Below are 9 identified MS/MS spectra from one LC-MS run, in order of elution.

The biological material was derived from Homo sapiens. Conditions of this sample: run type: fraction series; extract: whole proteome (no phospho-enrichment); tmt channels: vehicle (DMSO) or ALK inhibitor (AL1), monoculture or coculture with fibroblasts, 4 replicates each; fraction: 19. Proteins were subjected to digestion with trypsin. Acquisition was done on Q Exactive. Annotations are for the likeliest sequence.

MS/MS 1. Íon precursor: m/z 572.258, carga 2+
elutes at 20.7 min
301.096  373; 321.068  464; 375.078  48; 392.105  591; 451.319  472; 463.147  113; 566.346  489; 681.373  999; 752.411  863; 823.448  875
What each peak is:
451.32  y1
566.35  y2
681.37  y3
752.41  y4
823.45  y5
321.07  b2
392.11  b3
463.15  b4
Best candidate: C(cam)C(cam)AADDK(tmtpro) (confidence 99%)
PTMs: carbamidomethylation on C1, carbamidomethylation on C2 and a TMTpro tag on K7 | Theoretical neutral mass: 1142.5021 Da

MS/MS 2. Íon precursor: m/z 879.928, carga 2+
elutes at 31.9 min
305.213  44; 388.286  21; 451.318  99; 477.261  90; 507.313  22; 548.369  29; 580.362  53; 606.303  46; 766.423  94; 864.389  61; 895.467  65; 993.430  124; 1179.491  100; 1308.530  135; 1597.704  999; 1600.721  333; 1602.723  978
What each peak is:
451.32  y1
580.36  y2
766.42  y4
895.47  y5
477.26  b2
606.30  b3
864.39  b5
993.43  b6
1179.49  b8
1308.53  b9
305.21  intact tag
Best candidate: (tmtpro)-GDEEEEGEEK(tmtpro) (confidence 99%)
PTMs: a TMTpro tag on the N-terminus and a TMTpro tag on K10 | Theoretical neutral mass: 1757.8452 Da

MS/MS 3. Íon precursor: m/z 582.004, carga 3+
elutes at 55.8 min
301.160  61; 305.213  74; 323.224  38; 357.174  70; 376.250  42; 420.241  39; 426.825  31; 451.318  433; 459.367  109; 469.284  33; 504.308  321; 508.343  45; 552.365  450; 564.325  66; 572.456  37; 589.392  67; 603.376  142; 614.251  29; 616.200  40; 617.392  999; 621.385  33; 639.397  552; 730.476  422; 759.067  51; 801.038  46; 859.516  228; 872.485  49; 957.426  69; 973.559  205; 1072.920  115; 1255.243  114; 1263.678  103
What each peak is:
451.32  y1
552.37  y2
639.40  y3
376.25  b1
504.31  b3
617.39  b4
730.48  b5
859.52  b6
973.56  b7
621.39  y3-H2O
357.17  int(IEN)
305.21  intact tag
Best candidate: (tmtpro)-AGAIIENMSTK(tmtpro) isolated at M+1 (confidence 99%)
PTMs: a TMTpro tag on the N-terminus and a TMTpro tag on K11 | Theoretical neutral mass: 1741.9894 Da

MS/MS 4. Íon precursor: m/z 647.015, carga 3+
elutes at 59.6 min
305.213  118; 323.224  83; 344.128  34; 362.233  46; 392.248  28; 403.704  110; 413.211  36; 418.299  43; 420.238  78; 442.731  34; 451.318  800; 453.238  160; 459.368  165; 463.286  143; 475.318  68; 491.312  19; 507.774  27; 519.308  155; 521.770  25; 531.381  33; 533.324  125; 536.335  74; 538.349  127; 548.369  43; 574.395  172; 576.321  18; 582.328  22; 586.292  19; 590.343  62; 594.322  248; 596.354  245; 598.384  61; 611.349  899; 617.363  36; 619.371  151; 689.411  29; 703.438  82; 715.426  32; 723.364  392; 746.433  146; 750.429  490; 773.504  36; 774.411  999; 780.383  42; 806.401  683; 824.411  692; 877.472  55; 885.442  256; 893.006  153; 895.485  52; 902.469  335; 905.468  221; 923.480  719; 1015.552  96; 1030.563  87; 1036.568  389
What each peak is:
451.32  y1
611.35  y2
774.41  y3
902.47  y4
1015.55  y5
392.25  b1
463.29  b2
594.32  b3
723.36  b4
824.41  b5
923.48  b6
1036.57  b7
885.44  y4-NH3
806.40  b5-H2O
905.47  b6-H2O
895.49  a6
305.21  intact tag
Best candidate: (tmtpro)-SAMETVLQYC(cam)K(tmtpro) isolated at M+1 (confidence 99%)
PTMs: a TMTpro tag on the N-terminus, carbamidomethylation on C10 and a TMTpro tag on K11 | Theoretical neutral mass: 1937.0248 Da

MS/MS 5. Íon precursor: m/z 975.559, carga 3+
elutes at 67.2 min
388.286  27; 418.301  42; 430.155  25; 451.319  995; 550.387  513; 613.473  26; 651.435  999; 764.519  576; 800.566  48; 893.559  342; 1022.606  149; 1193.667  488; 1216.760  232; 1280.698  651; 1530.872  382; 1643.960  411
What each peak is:
451.32  y1
550.39  y2
651.44  y3
764.52  y4
893.56  y5
1022.61  y6
1193.67  y8
1280.70  y9
418.30  b1
800.57  b4
1216.76  b8
1530.87  b11
1643.96  b12
430.16  int(DENA)
Best candidate: (tmtpro)-IRLISLTDENALSGNEELTVK(tmtpro) isolated at M+1 (confidence 99%)
PTMs: a TMTpro tag on the N-terminus and a TMTpro tag on K21 | Theoretical neutral mass: 2922.6523 Da

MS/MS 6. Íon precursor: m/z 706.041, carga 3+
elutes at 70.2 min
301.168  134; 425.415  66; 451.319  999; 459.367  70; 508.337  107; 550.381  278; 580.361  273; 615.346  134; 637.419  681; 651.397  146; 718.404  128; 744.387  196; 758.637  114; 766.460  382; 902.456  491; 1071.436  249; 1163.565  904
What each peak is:
451.32  y1
550.38  y2
637.42  y3
766.46  y4
615.35  b2
744.39  b3
902.46  b5
1163.57  b7
Best candidate: (tmtpro)-FYEGTFNWESVK(tmtpro) isolated at M+1 (confidence 99%)
PTMs: a TMTpro tag on the N-terminus and a TMTpro tag on K12 | Theoretical neutral mass: 2114.0970 Da

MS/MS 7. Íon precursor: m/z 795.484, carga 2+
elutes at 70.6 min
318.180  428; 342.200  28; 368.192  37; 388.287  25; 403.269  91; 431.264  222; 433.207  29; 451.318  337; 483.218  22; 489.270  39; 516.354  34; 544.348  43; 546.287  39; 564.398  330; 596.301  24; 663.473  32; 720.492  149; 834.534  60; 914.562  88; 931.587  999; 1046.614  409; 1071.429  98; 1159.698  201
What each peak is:
451.32  y1
564.40  y2
663.47  y3
720.49  y4
834.53  y5
931.59  y6
1046.61  y7
1159.70  y8
318.18  b3
431.26  b4
544.35  b5
914.56  y6-NH3
403.27  a4
516.35  a5
342.20  int(IID)
368.19  int(PNGV)
489.27  int(FIID)
Best candidate: GLFIIDPNGVIK(tmtpro) (confidence 99%)
PTMs: a TMTpro tag on K12 | Theoretical neutral mass: 1588.9513 Da

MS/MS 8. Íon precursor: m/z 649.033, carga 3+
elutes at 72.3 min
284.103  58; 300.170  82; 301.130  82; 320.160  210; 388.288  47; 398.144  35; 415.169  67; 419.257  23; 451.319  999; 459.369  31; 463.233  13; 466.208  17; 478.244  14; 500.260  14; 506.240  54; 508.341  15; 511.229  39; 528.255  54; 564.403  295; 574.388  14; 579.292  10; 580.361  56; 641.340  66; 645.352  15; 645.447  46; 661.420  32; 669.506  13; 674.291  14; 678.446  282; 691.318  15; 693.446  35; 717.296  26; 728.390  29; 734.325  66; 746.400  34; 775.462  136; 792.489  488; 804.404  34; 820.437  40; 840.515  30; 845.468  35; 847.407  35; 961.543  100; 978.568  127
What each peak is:
451.32  y1
580.36  y2
693.45  y3
840.52  y4
419.26  b1
645.35  b3
746.40  b4
845.47  b5
728.39  b4-H2O
506.24  int(VMQF)
Best candidate: (tmtpro)-NPETVMQFLEK(tmtpro) isolated at M+1 (confidence 99%)
PTMs: a TMTpro tag on the N-terminus and a TMTpro tag on K11 | Theoretical neutral mass: 1943.0683 Da

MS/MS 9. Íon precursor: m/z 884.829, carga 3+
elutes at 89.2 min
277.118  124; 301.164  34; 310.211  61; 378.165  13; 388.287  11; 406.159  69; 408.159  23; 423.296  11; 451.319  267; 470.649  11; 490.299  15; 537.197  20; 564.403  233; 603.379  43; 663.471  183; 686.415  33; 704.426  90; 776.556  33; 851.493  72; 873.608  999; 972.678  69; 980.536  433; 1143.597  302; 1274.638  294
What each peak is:
451.32  y1
564.40  y2
663.47  y3
776.56  y4
873.61  y5
972.68  y6
490.30  b2
603.38  b3
704.43  b4
851.49  b5
980.54  b6
1143.60  b7
1274.64  b8
686.42  b4-H2O
277.12  int(FE)
310.21  int(VPI)
378.17  int(TFE)
406.16  int(FEE)
408.16  int(MFE)
423.30  int(PIVI)
537.20  int(MFEE)
Best candidate: (tmtpro)-ANITFEYMFEEVPIVIK(tmtpro) isolated at M+1 (confidence 99%)
PTMs: a TMTpro tag on the N-terminus and a TMTpro tag on K17 | Theoretical neutral mass: 2650.4577 Da